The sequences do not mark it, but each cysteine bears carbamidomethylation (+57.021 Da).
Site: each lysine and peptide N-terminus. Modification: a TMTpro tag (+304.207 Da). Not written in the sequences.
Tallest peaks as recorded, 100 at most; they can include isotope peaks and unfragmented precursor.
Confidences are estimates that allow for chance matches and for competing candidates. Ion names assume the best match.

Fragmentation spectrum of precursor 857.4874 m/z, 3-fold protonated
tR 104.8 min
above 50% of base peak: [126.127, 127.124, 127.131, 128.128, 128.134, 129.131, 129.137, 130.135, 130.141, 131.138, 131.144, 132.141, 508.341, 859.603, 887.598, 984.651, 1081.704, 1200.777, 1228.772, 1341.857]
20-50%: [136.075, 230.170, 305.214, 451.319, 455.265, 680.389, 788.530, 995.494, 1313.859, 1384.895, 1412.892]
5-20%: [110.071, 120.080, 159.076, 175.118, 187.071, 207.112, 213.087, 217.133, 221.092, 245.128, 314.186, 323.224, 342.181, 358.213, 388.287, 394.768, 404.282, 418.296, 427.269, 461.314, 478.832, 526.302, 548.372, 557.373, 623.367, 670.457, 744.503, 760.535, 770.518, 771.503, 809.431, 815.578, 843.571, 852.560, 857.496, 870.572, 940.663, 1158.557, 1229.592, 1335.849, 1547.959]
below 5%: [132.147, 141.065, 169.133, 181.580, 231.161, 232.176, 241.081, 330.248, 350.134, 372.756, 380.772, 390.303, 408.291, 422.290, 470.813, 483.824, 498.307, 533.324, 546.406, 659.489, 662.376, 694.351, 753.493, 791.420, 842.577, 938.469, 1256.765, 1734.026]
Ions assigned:
F immonium 120.08
tag reporter 126.13
tag reporter 127.12
tag reporter 127.13
tag reporter 128.13
tag reporter 128.13
tag reporter 129.13
tag reporter 129.14
tag reporter 130.14
tag reporter 130.14
tag reporter 131.14
tag reporter 131.14
tag reporter 132.14
tag reporter 132.15
Y immonium 136.08
int(GE-28) 159.08
int(GE) 187.07
int(PF-28) 217.13
int(YG) 221.09
b1(2+) 231.16
int(PF) 245.13
intact tag 305.21
int(PPF) 342.18
int(YGE) 350.13
int(PFL) 358.21
b4(2+) 394.77
y1 451.32
int(PPFL) 455.27
b1 461.31
b6-18(2+) 483.82
y2 508.34
int(PPFLA) 526.30
a2 546.41
b2-17 557.37
y3 623.37
a3 659.49
y4-18 662.38
b3-17 670.46
y4 680.39
a4 760.54
b4-18 770.52
b4-17 771.50
b4 788.53
y5-18 791.42
y5 809.43
a5 859.60
b5-17 870.57
b5 887.60
y6 938.47
b6 984.65
y7 995.49
b7 1081.70
y8 1158.56
a8 1200.78
b8 1228.77
y9 1229.59
a9 1313.86
b9 1341.86
a10 1384.90
b10 1412.89
Assignment: RIITVPPFLAYGEEGDGK (99%)
Elemental formula: C106[13C]14H190N24[15N]4O33; Calculated mass: 2569.4401 Da; Precursor error: +0.1 ppm; Share of listed intensity explained: 88%; Cleavages seen: 15 of 17; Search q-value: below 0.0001; From protein: Peptidyl-prolyl cis-trans isomerase FKBP9 (Fkbp9, Q9Z247); Residues: 219-236; Protein's organism: Mus musculus; Neutral mass: 2569.440 Da

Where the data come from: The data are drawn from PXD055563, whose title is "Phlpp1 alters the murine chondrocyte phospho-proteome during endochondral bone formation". The sample analysed here came from Mus musculus. Experimental condition: material: chondrocytes; extract: total protein (unenriched); fraction: 06. Protein digestion was performed with trypsin. Tandem mass spectra were obtained on Orbitrap Fusion Lumos.